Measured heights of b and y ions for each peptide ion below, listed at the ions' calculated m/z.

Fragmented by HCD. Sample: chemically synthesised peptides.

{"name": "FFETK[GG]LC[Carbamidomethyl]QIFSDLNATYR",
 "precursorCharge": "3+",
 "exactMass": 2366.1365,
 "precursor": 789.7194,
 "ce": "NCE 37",
 "x": [175.119,295.144,338.182,424.187,439.230,510.267,525.234,624.310,737.394,767.372,852.421,880.456,939.453,1040.487,1086.521,1168.546,1199.605,1327.664,1487.695,1600.779],
 "rel": [28,27,9,9,11,16,3,30,57,5,26,8,74,2,100,3,20,8,12,7],
 "assignment": ["y1","b2","y2","b3","y3","y4","b4","y5","y6","b5","y7","b6","y8","b7","y9","b8","y10","y11","y12","y13"]}

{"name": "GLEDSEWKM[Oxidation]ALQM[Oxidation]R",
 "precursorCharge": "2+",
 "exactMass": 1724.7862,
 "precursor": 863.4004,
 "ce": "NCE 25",
 "x": [171.113,175.119,300.155,322.154,415.182,450.213,548.276,563.297,631.257,634.334,656.313,713.826,778.348,781.370,817.336,834.890,909.464,945.431,1092.467,1095.544,1163.504,1276.588,1311.618,1404.646],
 "rel": [12,20,9,7,8,29,11,19,18,31,100,41,33,51,27,11,38,12,10,39,12,25,7,9],
 "assignment": ["b2","y1","b3","y2","b4","y3","y8 2+","y4","b6","y5","y10 2+","y11 2+","y12 2+","y6","b7","y13 2+","y7","b8","b9","y8","b10","b11","y10","b12"]}

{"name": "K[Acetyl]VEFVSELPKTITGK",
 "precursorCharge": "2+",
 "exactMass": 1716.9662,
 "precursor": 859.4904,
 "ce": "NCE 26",
 "x": [147.113,204.134,270.181,305.182,399.224,418.266,519.314,537.314,546.292,586.848,600.337,645.361,647.409,660.382,724.903,732.393,744.461,774.438,857.545,861.435,974.519,986.588,1073.620,1172.688,1300.715,1319.757,1413.799,1448.800,1514.846,1547.868],
 "rel": [3,9,46,20,44,8,9,1,35,2,2,26,2,5,37,4,67,5,26,7,15,16,100,38,4,36,10,46,2,4],
 "assignment": ["y1","y2","b2","y3","b3","y4","y5","y10 2+","b4","y11 2+","b10 2+","b5","y6","y12 2+","y13 2+","b6","y7","y14 2+","y8","b7","b8","y9","y10","y11","b11","y12","b12","y13","b13","y14"]}